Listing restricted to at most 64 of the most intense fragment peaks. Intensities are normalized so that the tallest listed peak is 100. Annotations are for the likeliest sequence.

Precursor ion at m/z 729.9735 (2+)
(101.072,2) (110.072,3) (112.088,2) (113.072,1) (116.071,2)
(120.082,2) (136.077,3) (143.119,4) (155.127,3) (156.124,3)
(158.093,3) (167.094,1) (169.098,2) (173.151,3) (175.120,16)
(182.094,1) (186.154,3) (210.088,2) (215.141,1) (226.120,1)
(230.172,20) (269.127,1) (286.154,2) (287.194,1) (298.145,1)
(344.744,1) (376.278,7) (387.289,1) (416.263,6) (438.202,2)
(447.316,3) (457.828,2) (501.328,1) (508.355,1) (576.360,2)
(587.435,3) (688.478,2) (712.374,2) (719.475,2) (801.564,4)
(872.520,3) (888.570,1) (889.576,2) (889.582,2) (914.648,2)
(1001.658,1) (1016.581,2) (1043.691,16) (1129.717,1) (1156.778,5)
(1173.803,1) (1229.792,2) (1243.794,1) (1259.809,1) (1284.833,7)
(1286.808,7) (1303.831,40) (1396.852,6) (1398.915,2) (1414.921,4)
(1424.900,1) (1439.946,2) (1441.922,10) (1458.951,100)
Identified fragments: 101.072 Imm-Q, 112.088 Imm-R-17, 158.093 y1-17, 175.120 y1, 230.172 cleaved tag, 286.154 y2-17, 416.263 y3, 457.828 b4^2, 587.435 b1, 688.478 b2, 801.564 b3, 872.520 y7, 914.648 b4, 1043.691 b5, 1156.778 b6, 1284.833 b7, 1458.951 prec
Matches:
* (tmt)-K(tmt)TILELQR, 99%
Molecular formula: C60[13C]8H121N15[15N]2O17; Monoisotopic mass: 1457.9335 Da; Backbone bonds with an ion: 7 of 7; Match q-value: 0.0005; Residues whose order the peaks leave open: none

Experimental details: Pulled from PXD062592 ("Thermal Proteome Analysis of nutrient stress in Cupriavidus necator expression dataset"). The origin of the sample is Cupriavidus necator H16. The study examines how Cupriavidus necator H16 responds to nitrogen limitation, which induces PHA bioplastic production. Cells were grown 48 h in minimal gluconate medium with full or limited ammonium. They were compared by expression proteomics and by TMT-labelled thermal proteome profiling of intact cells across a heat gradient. The sample: strain: H16; material: cells. The protease used was trypsin. Spectrometer: Q Exactive. Multiply charged fragments may be listed at their singly charged m/z, since the data were charge-deconvoluted.